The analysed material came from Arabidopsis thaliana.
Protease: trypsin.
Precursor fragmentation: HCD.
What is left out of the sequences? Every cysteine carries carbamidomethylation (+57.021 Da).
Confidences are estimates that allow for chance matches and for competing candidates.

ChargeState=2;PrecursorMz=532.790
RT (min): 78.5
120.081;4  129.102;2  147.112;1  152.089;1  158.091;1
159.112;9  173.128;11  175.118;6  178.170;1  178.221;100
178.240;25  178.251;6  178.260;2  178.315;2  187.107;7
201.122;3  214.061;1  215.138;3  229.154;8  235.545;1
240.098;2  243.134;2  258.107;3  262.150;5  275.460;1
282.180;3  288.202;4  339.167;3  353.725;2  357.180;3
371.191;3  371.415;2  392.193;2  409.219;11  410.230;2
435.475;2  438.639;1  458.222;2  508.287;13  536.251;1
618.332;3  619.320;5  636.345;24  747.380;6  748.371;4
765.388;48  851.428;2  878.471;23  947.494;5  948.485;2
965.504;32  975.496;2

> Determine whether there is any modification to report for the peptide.
No, none to report.

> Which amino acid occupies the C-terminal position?
That is arginine (R).

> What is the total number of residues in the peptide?
It contains 9 residues.

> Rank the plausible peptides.
VSIEQVFSR, 0.99

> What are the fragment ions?
imm. F = 120.081, y1-NH3 = 158.091, a2 = 159.112, internal SI-CO = 173.128, y1 = 175.118, b2 = 187.107, internal SI = 201.122, internal IE-CO = 215.138, internal EQ-H2O = 240.098, internal IE = 243.134, internal EQ = 258.107, y2 = 262.150, b3-H2O = 282.180, internal IEQ = 371.191, y3-NH3 = 392.193, y3 = 409.219, internal SIEQ = 458.222, y4 = 508.287, y5-H2O = 618.332, y5-NH3 = 619.320, y5 = 636.345, y6-H2O = 747.380, y6 = 765.388, y7 = 878.471, y8-H2O = 947.494, y8-NH3 = 948.485, y8 = 965.504